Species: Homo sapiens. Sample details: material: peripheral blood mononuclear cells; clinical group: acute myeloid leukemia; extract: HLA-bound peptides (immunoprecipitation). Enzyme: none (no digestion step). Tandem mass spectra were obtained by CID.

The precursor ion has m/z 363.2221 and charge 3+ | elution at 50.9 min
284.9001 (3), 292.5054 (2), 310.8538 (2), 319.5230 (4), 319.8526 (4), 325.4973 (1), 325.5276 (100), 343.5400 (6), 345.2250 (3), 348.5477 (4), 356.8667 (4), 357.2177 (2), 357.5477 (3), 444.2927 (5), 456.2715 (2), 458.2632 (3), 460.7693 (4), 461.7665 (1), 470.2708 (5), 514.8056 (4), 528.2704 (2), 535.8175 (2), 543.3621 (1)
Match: RRMTVVGRL
Estimated probability: 0.90
Precursor error: +0.0 ppm; Bonds covered: 3 of 8; From protein: FAS-associated factor 2 (FAF2, Q96CS3); Location: 241-249; Neutral mass: 1086.644 Da
Peaks accounted for:
| m/z | ion |
|---|---|
| 345.2250 | y(3) |
| 357.2177 | prec-H2O^3 |
| 357.5477 | prec-NH3^3 |
| 444.2927 | y(4) |
| 470.2708 | b(8)-NH3^2 |
| 528.2704 | b(4)-NH3 |
| 543.3621 | y(5) |